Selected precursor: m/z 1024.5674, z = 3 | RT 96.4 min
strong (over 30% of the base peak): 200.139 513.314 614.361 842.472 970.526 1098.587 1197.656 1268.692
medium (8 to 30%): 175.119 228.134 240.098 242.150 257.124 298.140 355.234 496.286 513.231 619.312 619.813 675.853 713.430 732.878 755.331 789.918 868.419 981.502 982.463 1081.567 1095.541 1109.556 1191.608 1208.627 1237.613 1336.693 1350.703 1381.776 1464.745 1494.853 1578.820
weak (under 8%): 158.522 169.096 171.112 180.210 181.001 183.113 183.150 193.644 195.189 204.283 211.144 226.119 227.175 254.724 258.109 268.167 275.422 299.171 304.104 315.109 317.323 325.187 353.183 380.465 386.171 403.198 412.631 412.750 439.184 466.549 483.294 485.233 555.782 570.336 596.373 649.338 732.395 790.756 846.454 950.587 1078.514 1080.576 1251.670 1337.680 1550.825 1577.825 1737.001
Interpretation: [Carbamidomethyl]-GLPAESQNQLLQQILLAVQQEVTPQLR
Reliability: 0.35
Observed mass: 3070.680 Da
Explained peaks: 169.096 = int PA; 171.112 = int AV; 175.119 = y1; 183.150 = int LP-CO; 200.139 = a2; 211.144 = int LP; 226.119 = int PQ; 227.175 = int LL; 228.134 = b2; 240.098 = int QE-H2O; 242.150 = int QL; 257.124 = int QQ; 258.109 = int QE; 298.140 = int PAE; 299.171 = y5-NH3 2+; 325.187 = b3; 355.234 = int QLL; 483.294 = int QLLQ; 485.233 = int VQQE; 496.286 = y4-NH3; 513.231 = int PAESQ; 513.314 = y4; 614.361 = y5; 713.430 = y6; 842.472 = y7; 970.526 = y8; 982.463 = b9; 1078.514 = b10-NH3; 1080.576 = y9-H2O; 1081.567 = y9-NH3; 1095.541 = b10; 1098.587 = y9; 1191.608 = b11-NH3; 1197.656 = y10; 1208.627 = b11; 1251.670 = y11-NH3; 1268.692 = y11; 1336.693 = b12; 1381.776 = y12; 1464.745 = b13; 1494.853 = y13; 1577.825 = b14; 1578.820 = b14 isotope

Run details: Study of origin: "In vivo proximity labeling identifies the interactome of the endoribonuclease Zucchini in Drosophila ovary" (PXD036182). The sample material stems from Drosophila melanogaster. Conditions of this sample: material: ovary; genotype: transgenic Zucchini-TurboID; treatment: bait: Zucchini-TurboID; extract: streptavidin-enriched biotinylated peptides. Proteins were cut into peptides with trypsin. Fragmentation: HCD; instrument: Orbitrap Eclipse.